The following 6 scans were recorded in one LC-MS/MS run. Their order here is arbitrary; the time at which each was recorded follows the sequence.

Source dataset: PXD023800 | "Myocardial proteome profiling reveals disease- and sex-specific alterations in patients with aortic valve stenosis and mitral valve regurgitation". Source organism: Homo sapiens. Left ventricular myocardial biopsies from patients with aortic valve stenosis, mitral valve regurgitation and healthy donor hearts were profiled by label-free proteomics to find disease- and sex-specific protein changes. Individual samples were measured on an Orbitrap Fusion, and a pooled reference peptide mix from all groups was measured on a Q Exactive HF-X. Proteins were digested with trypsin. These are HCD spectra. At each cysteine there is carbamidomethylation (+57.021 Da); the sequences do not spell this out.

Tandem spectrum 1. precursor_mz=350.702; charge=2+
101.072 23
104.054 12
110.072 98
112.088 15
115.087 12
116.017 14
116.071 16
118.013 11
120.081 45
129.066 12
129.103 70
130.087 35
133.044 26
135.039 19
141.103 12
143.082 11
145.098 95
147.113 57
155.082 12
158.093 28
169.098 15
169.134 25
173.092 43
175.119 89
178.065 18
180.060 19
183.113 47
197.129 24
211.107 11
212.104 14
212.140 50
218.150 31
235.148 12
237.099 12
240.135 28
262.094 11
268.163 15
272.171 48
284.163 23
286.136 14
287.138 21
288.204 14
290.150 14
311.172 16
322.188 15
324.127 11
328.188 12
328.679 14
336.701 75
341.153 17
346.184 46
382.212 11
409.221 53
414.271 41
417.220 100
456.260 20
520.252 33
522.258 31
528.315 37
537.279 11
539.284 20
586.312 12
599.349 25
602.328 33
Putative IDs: {"TANPVAK": "almost certain"}
Annotation: y_1 = 147.113; y_2 = 218.150; y_4 = 414.271; y_5 = 528.315; y_6 = 599.349; b_2 = 173.092; b_3 = 287.138; y_1-H2O = 129.103; y_1-NH3 = 130.087; b_2-H2O = 155.082; a_2 = 145.098; internal-NPV = 311.172; internal-ANPV = 382.212
tR = 8.2 min

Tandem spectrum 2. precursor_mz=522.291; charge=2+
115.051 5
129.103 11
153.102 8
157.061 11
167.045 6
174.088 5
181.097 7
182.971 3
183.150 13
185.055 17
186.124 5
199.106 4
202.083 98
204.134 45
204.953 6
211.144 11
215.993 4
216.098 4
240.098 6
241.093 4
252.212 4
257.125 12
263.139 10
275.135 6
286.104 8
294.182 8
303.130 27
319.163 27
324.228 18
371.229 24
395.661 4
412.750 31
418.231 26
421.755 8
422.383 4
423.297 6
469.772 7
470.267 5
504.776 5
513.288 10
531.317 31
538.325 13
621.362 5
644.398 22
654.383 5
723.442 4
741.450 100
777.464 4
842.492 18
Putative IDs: {"SNTPILVDGK": "almost certain"}
Annotation: y_2 = 204.134; y_3 = 319.163; y_4 = 418.231; y_5 = 531.317; y_6 = 644.398; y_7 = 741.450; y_7++ = 371.229; y_8 = 842.492; y_8++ = 421.755; b_2 = 202.083; b_3 = 303.130; y_1-H2O = 129.103; y_2-H2O = 186.124; y_7-H2O = 723.442; y_8-H2O++ = 412.750; y_9-H2O++ = 469.772; y_9-NH3++ = 470.267; b_2-NH3 = 185.055; b_3-NH3 = 286.104; a_2 = 174.088; a_3 = 275.135; p-H2O++ = 513.288; internal-TP-H2O = 181.097; internal-PI-CO = 183.150; internal-TP = 199.106; internal-PI = 211.144; internal-NT = 216.098; internal-PIL = 324.228; internal-PILV = 423.297; internal-PILVD = 538.325
tR = 61.2 min

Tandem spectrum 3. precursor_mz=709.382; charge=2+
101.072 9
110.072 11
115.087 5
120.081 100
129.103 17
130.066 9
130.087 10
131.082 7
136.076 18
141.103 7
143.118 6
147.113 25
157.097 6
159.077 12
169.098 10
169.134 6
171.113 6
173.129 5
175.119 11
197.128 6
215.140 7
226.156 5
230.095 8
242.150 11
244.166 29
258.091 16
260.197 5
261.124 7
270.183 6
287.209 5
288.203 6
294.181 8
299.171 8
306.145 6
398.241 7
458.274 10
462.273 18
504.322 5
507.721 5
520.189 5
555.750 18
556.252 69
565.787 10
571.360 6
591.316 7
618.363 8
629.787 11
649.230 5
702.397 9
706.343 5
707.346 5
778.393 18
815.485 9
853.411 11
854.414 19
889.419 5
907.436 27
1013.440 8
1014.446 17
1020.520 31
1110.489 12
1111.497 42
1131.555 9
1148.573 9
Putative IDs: {"VGLQLECGGPFLK": "almost certain"}
Annotation: y_1 = 147.113; y_2 = 260.197; y_4 = 504.322; y_6 = 618.363; y_7 = 778.393; y_8 = 907.436; y_9 = 1020.520; y_10 = 1148.573; b_2 = 157.097; b_3 = 270.183; b_4 = 398.241; y_1-NH3 = 130.087; y_8-H2O = 889.419; y_10-NH3 = 1131.555; y_10-H2O++ = 565.787; a_2 = 129.103; internal-GLQ = 299.171; immonium Q = 101.072; immonium F = 120.081
Likely also present: SAFPCFDEPAFK/2 at m/z 708.32, with b_2 = 159.077; y_2 = 294.181; b_3 = 306.145; y_4 = 462.273; y_5 = 591.316; y_6 = 706.343; y_7 = 853.411; y_8 = 1013.440; y_9 = 1110.489
tR = 157.9 min

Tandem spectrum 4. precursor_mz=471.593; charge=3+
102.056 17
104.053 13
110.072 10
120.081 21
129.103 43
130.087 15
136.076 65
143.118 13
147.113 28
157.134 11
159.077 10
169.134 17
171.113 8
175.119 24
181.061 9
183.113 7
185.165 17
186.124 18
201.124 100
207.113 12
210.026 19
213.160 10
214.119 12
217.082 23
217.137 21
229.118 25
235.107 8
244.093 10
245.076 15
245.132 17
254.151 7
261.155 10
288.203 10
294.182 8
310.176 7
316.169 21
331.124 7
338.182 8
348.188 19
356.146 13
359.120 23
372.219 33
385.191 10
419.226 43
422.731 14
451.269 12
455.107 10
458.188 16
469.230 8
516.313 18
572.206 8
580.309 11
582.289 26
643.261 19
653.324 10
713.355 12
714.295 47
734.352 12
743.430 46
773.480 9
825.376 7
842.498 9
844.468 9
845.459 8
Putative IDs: {"DENVIVPEEIKK": "almost certain"}
Annotation: y_1 = 147.113; y_6 = 743.430; y_6++ = 372.219; y_7 = 842.498; b_2 = 245.076; b_3 = 359.120; b_4 = 458.188; y_1-H2O = 129.103; y_1-NH3 = 130.087; a_2 = 217.082; a_3 = 331.124; immonium E = 102.056
tR = 93.8 min

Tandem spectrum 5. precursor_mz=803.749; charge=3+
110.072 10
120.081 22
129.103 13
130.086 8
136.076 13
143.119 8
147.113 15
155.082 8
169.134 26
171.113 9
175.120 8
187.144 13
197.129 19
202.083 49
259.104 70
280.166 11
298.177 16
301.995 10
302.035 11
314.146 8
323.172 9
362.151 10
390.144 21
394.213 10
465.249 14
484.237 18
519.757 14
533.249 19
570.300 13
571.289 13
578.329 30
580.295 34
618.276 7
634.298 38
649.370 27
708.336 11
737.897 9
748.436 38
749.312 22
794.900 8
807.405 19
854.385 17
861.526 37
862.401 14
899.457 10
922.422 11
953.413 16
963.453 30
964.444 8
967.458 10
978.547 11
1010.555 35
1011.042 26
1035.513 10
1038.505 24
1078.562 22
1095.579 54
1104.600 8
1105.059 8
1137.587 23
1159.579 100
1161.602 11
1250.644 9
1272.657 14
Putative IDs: {"NSGMPPGAAAIAVLPVTLDTPM(+15.99)NR": "almost certain"}
Annotation: y_1 = 175.120; y_4 = 533.249; y_5 = 634.298; y_6 = 749.312; y_7 = 862.401; y_8 = 963.453; y_10 = 1159.579; y_10++ = 580.295; y_11 = 1272.657; y_20++ = 1010.555; y_22++ = 1104.600; b_2 = 202.083; b_3 = 259.104; b_4 = 390.144; b_10 = 854.385; b_11 = 967.458; b_12 = 1038.505; b_13 = 1137.587; b_14 = 1250.644; y_5-CH4SO = 570.300; y_8-CH4SO = 899.457; y_10-H2O++ = 571.289; y_20-CH4SO++ = 978.547; y_22-H2O++ = 1095.579; a_4 = 362.151; internal-AV-CO = 143.119; internal-PG = 155.082; internal-PV-CO = 169.134; internal-AV = 171.113; internal-PV = 197.129; internal-PVT-H2O = 280.166; internal-PVT = 298.177; internal-PPGA = 323.172; internal-PPGAAA = 465.249
tR = 189.3 min

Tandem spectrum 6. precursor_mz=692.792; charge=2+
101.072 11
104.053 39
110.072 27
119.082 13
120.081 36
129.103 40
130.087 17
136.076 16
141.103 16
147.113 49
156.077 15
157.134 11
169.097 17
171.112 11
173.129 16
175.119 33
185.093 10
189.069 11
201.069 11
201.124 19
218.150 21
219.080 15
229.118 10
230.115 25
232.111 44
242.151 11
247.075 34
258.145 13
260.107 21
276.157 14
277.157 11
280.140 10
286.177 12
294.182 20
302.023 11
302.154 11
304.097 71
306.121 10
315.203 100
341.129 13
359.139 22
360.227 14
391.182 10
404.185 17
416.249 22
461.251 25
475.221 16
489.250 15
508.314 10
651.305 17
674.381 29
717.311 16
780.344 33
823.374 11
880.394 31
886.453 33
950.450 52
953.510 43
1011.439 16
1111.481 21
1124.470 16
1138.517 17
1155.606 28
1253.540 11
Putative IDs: {"MDGMGIEM(+15.99)IDEK": "almost certain"}
Annotation: y_1 = 147.113; y_2 = 276.157; y_3 = 391.182; y_5 = 651.305; y_6 = 780.344; y_8 = 950.450; y_10 = 1138.517; y_11 = 1253.540; b_2 = 247.075; b_3 = 304.097; y_1-H2O = 129.103; y_1-NH3 = 130.087; y_2-H2O = 258.145; y_8-CH4SO = 886.453; a_2 = 219.080; internal-MGI = 302.154; immonium M = 104.053
tR = 112.1 min